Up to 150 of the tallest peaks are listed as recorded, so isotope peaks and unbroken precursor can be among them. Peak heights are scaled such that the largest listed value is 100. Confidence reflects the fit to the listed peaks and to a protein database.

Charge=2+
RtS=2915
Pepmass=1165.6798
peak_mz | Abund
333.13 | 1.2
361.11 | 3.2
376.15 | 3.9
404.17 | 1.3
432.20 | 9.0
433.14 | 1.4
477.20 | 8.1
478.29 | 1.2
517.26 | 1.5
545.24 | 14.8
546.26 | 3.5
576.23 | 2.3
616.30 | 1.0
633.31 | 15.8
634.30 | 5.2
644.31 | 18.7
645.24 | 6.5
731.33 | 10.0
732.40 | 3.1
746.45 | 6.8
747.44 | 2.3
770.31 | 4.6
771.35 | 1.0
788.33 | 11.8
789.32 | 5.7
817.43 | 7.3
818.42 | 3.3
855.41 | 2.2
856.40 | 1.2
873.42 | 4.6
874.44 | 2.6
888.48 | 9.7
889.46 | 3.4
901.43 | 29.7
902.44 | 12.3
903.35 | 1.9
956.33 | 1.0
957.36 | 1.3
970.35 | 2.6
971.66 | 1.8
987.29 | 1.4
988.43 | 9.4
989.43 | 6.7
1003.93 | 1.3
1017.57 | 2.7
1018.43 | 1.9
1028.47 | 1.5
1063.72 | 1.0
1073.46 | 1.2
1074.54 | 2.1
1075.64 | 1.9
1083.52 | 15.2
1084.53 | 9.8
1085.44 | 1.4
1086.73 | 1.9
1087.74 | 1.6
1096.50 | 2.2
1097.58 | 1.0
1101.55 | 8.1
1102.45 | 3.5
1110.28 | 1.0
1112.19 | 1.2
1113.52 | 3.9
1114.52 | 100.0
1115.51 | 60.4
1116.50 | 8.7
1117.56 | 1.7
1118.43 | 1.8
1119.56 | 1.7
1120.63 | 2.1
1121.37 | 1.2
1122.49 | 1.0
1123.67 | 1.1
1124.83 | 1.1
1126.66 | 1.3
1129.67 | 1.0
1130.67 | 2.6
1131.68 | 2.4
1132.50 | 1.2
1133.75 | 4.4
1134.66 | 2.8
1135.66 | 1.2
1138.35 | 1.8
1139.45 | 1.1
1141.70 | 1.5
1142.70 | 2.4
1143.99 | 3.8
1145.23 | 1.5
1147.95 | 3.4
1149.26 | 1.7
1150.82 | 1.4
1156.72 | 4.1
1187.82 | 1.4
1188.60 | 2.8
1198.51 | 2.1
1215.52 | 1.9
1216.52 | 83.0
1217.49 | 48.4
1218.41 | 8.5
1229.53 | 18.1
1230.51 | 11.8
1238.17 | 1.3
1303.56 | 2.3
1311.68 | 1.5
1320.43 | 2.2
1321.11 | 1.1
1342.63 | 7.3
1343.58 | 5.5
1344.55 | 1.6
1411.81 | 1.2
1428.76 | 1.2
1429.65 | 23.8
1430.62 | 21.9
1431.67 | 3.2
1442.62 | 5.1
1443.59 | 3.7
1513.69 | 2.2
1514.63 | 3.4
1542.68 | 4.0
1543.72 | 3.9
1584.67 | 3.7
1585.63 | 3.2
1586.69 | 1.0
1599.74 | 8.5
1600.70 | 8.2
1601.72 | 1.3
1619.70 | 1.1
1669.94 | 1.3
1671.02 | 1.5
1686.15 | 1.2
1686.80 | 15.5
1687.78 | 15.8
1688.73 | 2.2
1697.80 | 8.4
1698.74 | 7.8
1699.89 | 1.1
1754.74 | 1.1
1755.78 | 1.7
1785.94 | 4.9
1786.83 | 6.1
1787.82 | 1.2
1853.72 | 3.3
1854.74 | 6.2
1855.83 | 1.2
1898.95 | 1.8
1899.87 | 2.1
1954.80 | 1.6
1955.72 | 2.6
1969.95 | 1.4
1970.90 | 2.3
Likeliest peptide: [+229.1629]-MALVSGISLDPEAAIGVTK[+229.1629]
ID confidence: 99%
Modified residues: a TMT 6/10/11-plex tag on the N-terminus and a TMT 6/10/11-plex tag on K19
Chemical formula: C98[13C]8H182N22[15N]2O31S
Calculated monoisotopic mass: 2329.3333 Da
Error: +5.1 ppm
Explained intensity: 82%
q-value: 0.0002
Protein: Syntaxin-16 (STX16, O14662)
Location: 54-72
Protein's organism: Homo sapiens
Measured neutral mass: 2329.345 Da
Order taken from the database: none
Interpreted peaks: 376.15: y1, 477.20: y2, 576.23: y3, 633.31: y4, 746.45: y5, 817.43: y6, 888.48: y7, 1017.57: y8, 1114.52: y9, 1229.53: y10, 1342.63: y11, 1429.65: y12, 1542.68: y13, 1599.74: y14, 1686.80: y15, 1785.94: y16, 361.11: b1, 432.20: b2, 545.24: b3, 644.31: b4, 731.33: b5, 788.33: b6, 901.43: b7, 988.43: b8, 1101.55: b9, 1216.52: b10, 1442.62: b12, 1513.69: b13, 1584.67: b14, 1697.80: b15, 1096.50: y9-H2O, 770.31: b6-H2O, 970.35: b8-H2O, 1083.52: b9-H2O, 1198.51: b10-H2O, 873.42: a7, 1188.60: a10, 1156.72: prec-H2O++, 433.14: b2 M+1, 478.29: y2 M+1, 546.26: b3 M+1, 634.30: y4 M+1, 645.24: b4 M+1, 732.40: b5 M+1, 747.44: y5 M+1, 771.35: b6-H2O M+1, 789.32: b6 M+1, 818.42: y6 M+1, 889.46: y7 M+1, 902.44: b7 M+1, 989.43: b8 M+1, 1018.43: y8 M+1, 1084.53: b9-H2O M+1, 1102.45: b9 M+1, 1115.51: y9 M+1, 1217.49: b10 M+1, 1230.51: y10 M+1, 1343.58: y11 M+1, 1430.62: y12 M+1, 1443.59: b12 M+1, 1543.72: y13 M+1, 1585.63: b14 M+1, 1600.70: y14 M+1, 1687.78: y15 M+1, 1698.74: b15 M+1, 1786.83: y16 M+1

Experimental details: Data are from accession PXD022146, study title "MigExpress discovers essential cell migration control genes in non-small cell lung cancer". Source species: Homo sapiens. Conditions of this sample: material: cultured cells (cell lysate); medium: RPMI with 10% FBS. The digest was prepared with trypsin. How were the spectra acquired? On Orbitrap Fusion Lumos, using CID. The fragment scans are low resolution (about ±0.5 m/z).